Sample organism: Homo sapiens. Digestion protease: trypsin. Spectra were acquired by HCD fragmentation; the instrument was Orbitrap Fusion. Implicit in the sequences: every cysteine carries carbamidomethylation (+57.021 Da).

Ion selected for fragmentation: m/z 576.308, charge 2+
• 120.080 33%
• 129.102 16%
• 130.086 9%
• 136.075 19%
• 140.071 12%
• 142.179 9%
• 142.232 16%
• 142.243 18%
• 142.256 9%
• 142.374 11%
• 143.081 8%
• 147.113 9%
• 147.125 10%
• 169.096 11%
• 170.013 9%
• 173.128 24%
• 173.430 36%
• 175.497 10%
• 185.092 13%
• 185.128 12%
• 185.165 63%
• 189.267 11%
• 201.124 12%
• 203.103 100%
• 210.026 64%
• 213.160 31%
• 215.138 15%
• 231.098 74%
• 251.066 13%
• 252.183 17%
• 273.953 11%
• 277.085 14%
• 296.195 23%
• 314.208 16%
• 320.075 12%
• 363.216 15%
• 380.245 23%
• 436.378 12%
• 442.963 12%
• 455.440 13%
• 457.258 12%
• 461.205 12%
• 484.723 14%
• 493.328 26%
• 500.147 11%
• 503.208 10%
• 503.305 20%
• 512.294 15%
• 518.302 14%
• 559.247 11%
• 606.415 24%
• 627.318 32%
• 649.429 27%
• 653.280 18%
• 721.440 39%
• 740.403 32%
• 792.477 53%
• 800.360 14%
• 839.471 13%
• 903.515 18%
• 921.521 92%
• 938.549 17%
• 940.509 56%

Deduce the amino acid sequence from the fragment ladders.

The 2+ precursor ion, m/z 576.308, has neutral mass 1150.601 Da.

y series, reading in from the C-terminus, initial value water plus a proton (19.018):
y? 252.183: +233.165 = a gap (residues unknown)
y? 380.245: +128.062 = Q
y? 493.328: +113.083 = L/I
y? 606.415: +113.087 = L/I
y? 721.440: +115.025 = D
y? 792.477: +71.037 = A
y? 921.521: +129.044 = E
Final y -> MH+: 230.09 = a gap consistent with E + T

Result: (230.09 Da)EADLLQ(233.165 Da), incomplete where a mass is shown. L is written for L/I.

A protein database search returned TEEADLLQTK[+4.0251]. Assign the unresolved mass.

230.09 = TE (calculated 230.090)
233.165 = TK[+4.0251] (calculated 233.168)
Whole peptide: calculated 1150.602 Da, measured 1150.601.

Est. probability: 99%
Explained peaks:
  252.18 y2 +TK[+4.0251]
  380.25 y3 +Q
  493.33 y4 +L
  606.42 y5 +L
  721.44 y6 +D
  792.48 y7 +A
  921.52 y8 +E
  231.10 b2 +TE
  363.22 y3-NH3
  903.52 y8-H2O
  203.10 a2